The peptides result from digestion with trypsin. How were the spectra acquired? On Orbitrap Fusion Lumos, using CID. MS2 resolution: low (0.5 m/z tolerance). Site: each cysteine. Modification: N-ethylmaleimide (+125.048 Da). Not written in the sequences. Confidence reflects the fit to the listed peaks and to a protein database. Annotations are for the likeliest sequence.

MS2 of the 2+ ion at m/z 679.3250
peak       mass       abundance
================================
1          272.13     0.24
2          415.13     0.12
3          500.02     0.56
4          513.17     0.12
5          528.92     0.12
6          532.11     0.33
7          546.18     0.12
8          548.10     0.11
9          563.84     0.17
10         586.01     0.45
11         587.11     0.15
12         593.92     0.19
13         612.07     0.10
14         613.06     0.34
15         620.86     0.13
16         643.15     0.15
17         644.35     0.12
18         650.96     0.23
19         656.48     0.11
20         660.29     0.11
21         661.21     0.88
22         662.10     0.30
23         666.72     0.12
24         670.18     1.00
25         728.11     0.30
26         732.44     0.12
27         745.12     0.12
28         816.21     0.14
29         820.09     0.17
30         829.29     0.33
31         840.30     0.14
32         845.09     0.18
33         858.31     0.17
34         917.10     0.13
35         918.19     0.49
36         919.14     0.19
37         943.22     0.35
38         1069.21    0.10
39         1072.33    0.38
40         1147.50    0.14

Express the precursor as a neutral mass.
From (m/z − 1.00728) × 2 we get 1356.635 Da.

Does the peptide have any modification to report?
No, none.

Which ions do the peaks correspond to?
y2 +PR (272.13), y3 +C (500.02), y4 +L (613.06), y6 +TD (829.29), y7 +N (943.22), y8 +E (1072.33), y9²⁺ +V (586.01), b4 (415.13), b5 +N (528.92), b7 +TD (745.12), b8 +L (858.31), b6-H2O (612.07), b8-H2O (840.30), b9-NH3 (1069.21), y5 or b7-NH3 (728.11), precursor-H2O²⁺ (670.18)

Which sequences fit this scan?
VSVENTDLCPR, probability 0.99

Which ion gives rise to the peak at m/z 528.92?
m/z 528.92 = b5; the first 5 residues (VSVEN), charge 1+.